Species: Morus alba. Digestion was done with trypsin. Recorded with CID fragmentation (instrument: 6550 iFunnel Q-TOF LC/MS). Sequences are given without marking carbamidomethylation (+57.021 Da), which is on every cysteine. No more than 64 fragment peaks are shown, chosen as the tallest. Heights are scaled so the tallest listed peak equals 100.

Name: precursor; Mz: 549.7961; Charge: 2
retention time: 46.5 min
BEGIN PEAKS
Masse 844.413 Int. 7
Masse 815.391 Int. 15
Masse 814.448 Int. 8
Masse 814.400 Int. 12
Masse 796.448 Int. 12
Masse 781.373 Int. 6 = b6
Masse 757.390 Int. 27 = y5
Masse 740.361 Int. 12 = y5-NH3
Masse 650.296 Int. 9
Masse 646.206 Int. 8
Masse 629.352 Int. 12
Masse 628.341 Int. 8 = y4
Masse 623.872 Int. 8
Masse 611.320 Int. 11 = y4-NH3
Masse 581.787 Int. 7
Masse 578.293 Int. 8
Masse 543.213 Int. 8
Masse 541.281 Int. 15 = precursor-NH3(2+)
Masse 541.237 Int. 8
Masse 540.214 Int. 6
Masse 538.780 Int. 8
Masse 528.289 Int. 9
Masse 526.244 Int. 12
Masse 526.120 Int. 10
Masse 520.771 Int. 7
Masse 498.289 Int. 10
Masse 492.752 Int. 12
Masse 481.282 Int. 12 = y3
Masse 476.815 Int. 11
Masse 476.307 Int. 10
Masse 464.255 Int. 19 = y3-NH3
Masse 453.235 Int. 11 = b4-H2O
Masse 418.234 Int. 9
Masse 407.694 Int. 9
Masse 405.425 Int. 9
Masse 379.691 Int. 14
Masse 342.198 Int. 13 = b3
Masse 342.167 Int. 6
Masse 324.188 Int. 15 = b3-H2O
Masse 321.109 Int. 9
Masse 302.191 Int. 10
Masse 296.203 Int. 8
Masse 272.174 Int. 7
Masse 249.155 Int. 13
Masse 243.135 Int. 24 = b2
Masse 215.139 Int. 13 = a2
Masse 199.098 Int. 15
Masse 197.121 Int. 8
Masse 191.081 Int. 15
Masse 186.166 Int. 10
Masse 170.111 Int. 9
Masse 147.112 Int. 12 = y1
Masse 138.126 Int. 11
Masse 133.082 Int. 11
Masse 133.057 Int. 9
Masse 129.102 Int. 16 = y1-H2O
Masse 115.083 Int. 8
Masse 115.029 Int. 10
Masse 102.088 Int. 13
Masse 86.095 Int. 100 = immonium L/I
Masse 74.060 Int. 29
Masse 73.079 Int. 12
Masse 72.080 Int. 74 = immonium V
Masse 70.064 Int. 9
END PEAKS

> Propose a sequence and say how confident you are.
#1 ELVEFYK[Carbamyl]K	90%

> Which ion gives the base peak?
m/z: 86.095 | Ion: immonium L/I | Description: the immonium ion of leucine or isoleucine

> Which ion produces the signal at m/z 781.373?
Ion: b6. m/z: 781.373. Corresponds to the first 6 residues (ELVEFY), charge 1+.

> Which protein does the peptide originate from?
glutathione transferase (L484_005714, W9QWL1, Morus notabilis), residues 236 to 243.